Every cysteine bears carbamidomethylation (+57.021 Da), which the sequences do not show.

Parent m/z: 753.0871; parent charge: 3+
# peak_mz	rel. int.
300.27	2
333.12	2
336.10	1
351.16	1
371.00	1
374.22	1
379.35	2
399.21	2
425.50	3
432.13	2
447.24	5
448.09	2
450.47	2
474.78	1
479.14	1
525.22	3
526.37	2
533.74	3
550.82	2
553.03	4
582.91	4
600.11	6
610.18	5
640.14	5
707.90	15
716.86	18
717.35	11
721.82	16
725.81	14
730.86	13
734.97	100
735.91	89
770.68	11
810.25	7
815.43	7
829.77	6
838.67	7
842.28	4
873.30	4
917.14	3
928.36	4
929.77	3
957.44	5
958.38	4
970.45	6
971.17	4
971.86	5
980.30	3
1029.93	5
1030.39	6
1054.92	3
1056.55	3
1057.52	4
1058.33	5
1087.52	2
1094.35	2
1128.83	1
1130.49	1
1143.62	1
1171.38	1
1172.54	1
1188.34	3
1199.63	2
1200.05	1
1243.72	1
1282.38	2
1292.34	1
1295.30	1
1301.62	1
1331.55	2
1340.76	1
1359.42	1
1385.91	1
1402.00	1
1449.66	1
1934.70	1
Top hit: WLSVTSLLSVLTFSIYNSVK (highly likely)
Modified residues: none; Elemental formula: C107H169N23O30; Error: -0.5 ppm; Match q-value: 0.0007; Protein match: Vacuolar transporter chaperone complex subunit 2 (VTC2, P43585); Residues: 698-717; Taxon: Saccharomyces cerevisiae; Measured neutral mass: 2256.239 Da
Ions assigned: 447.24 is y4, 600.11 is b11²⁺, 610.18 is y5, 810.25 is y7, 815.43 is b15-H2O²⁺, 957.44 is y8, 958.38 is y8 M+1, 1058.33 is y9, 1199.63 is b11

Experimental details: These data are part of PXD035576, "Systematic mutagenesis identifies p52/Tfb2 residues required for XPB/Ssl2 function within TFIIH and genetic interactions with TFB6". The sample comes from Saccharomyces cerevisiae. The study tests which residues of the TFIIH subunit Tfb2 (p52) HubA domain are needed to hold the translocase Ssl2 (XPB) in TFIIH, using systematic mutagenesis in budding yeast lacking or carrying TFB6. Conditions of this sample: material: Rad3-protein A immunoprecipitate (TFIIH) from whole-cell extract; medium: CSM minus leucine; extract: IgG pull-down, TEV elution, trypsin digest. The enzyme used for digestion was trypsin. The instrument was Orbitrap Eclipse. Fragment masses are of low resolution, good to about 0.5 m/z.